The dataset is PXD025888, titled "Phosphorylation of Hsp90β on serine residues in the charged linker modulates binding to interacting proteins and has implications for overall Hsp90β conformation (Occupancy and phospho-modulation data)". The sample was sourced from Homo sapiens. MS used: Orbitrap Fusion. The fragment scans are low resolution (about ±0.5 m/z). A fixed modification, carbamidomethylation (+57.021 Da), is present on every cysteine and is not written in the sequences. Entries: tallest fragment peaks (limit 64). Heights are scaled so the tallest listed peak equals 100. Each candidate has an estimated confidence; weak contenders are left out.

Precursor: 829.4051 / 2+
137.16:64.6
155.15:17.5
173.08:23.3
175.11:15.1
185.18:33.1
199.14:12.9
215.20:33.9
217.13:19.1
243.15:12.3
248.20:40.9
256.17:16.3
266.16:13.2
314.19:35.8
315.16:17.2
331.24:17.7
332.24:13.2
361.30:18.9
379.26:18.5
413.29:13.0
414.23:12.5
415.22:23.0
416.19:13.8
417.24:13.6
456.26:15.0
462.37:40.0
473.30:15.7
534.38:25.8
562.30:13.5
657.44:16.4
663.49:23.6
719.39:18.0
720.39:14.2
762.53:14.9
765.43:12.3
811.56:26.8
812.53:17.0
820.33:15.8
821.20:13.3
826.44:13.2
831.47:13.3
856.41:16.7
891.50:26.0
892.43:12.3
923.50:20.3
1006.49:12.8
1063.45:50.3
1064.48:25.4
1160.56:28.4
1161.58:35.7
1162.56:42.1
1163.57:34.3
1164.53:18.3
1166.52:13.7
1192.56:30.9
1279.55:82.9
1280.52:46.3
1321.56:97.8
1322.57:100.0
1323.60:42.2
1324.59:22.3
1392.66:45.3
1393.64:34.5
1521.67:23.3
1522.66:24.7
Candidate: K(+8.01)EISEGDEVEVYSR(+10.01) [99%]
Modifications: a heavy SILAC label on K1 and a heavy SILAC label on R14
Formula: C57[13C]12H110N12[15N]6O28
Theoretical neutral mass: 1656.7962 Da
Precursor mass error: -0.3 ppm
Matched intensity: 37%
Organism: Homo sapiens
Order not fixed by the main ion series: V11-S13
Peak assignments:
* 185.18 = y1
* 248.20 = b2-H2O
* 266.16 = b2
* 361.30 = b3-H2O
* 379.26 = b3
* 534.38 = y4
* 663.49 = y5
* 762.53 = y6
* 820.33 = p-H2O++
* 891.50 = y7
* 892.43 = y7 M+1
* 1006.49 = y8
* 1063.45 = y9
* 1064.48 = y9 M+1
* 1192.56 = y10
* 1279.55 = y11
* 1280.52 = y11 M+1
* 1392.66 = y12
* 1393.64 = y12 M+1
* 1521.67 = y13
* 1522.66 = y13 M+1